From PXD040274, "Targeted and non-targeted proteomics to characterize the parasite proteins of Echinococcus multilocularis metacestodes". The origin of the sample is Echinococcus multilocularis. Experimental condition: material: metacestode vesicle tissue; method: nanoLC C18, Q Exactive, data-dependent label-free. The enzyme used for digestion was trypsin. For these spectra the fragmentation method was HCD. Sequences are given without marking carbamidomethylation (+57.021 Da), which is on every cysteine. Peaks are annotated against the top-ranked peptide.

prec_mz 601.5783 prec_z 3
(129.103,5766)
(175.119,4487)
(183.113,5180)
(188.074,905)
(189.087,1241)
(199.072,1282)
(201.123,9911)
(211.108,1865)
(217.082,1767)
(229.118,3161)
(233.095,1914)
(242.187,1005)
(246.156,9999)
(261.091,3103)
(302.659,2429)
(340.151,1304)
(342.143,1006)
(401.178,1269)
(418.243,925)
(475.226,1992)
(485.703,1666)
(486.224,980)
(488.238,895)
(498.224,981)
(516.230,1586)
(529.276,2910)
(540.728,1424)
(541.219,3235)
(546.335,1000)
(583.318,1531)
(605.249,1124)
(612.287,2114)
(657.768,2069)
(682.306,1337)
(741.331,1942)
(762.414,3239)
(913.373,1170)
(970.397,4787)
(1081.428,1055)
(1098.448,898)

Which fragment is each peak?
175.12 is y(1)+, 246.16 is y(2)+, 475.23 is y(4)+, 612.29 is y(5)+, 741.33 is y(6)+, 913.37 is y(8)+, 970.40 is y(9)+, 485.70 is y(9)++, 1098.45 is y(10)+, 657.77 is y(12)++, 229.12 is b(2)+, 1081.43 is y(10)-NH3+, 540.73 is y(10)-H2O++, 541.22 is y(10)-NH3++, 605.25 is y(11)-H2O++, 211.11 is b(2)-H2O+, 342.14 is b(3)-H2O+, 201.12 is a(2)+, 189.09 is ES-CO internal, 199.07 is ES-H2O internal, 217.08 is ES internal, 233.10 is ME-CO internal, 261.09 is ME internal

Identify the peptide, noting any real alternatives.
- EVMESEQGGDEHNDAR (confidence 99%)

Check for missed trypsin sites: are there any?
No.